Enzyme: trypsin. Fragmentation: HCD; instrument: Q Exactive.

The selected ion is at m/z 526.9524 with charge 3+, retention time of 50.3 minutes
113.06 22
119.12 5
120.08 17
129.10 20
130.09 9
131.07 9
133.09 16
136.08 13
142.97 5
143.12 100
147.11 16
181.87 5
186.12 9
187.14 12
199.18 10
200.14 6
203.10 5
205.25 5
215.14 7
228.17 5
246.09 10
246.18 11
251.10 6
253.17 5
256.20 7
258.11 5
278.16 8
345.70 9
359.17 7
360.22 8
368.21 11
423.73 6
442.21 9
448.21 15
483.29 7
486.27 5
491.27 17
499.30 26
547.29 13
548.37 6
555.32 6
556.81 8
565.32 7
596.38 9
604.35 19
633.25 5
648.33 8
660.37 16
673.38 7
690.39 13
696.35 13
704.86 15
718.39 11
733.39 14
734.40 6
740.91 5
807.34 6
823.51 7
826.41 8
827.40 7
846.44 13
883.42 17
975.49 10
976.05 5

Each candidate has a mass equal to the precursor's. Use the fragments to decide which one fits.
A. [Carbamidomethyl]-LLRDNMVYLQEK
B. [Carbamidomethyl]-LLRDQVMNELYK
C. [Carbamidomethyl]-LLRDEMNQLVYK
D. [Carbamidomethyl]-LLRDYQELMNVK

The answer is D.

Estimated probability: 85%
Identified fragments:
mz,ion
143.12,a1+
129.10,y1-H2O+
604.35,y5+
491.27,y4+
147.11,y1+
704.86,y11++
733.39,y6+
690.39,a5+
846.44,b6+
696.35,y11-NH3++
136.08,imm Y
718.39,b5+
246.18,y2+
246.09,internal-MN
975.49,b7+
130.09,y1-NH3+
360.22,y3+
278.16,b4++
648.33,y10++
359.17,internal-LMN
256.20,a2+
423.73,b6++
555.32,b4+
228.17,y2-H2O+
258.11,internal-QE